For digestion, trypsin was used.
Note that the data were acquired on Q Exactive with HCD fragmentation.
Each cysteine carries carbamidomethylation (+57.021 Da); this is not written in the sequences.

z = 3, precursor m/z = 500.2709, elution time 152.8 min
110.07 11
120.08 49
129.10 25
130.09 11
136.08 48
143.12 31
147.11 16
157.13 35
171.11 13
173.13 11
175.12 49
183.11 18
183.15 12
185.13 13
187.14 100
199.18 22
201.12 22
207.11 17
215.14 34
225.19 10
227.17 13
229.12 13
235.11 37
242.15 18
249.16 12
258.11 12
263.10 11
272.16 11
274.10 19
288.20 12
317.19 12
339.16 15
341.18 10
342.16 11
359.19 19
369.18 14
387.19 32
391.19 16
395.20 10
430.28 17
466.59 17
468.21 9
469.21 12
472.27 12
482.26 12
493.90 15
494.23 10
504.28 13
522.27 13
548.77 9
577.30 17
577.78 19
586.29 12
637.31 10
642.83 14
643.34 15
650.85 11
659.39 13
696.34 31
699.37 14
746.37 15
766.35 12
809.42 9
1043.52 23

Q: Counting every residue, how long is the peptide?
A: It contains 13 residues.

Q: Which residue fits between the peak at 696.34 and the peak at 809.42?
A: The observed gap, 113.08, agrees with the residue mass of leucine or isoleucine (L/I), 113.08.

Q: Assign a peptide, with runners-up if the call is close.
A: TLIQSFISSTHHK (99%)

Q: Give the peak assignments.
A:
147.11 y1
522.27 y4
696.34 y6
809.42 y7
1043.52 y9
586.29 y10(2+)
642.83 y11(2+)
699.37 y12(2+)
215.14 b2
129.10 y1-H2O
130.09 y1-NH3
577.30 y10-H2O(2+)
577.78 y10-NH3(2+)
187.14 a2
110.07 imm(H)
120.08 imm(F)
643.34 y11(2+) 13C

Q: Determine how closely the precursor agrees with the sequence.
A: Error in ppm: -2.1 (calculated m/z 500.2719).

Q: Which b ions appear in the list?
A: b2.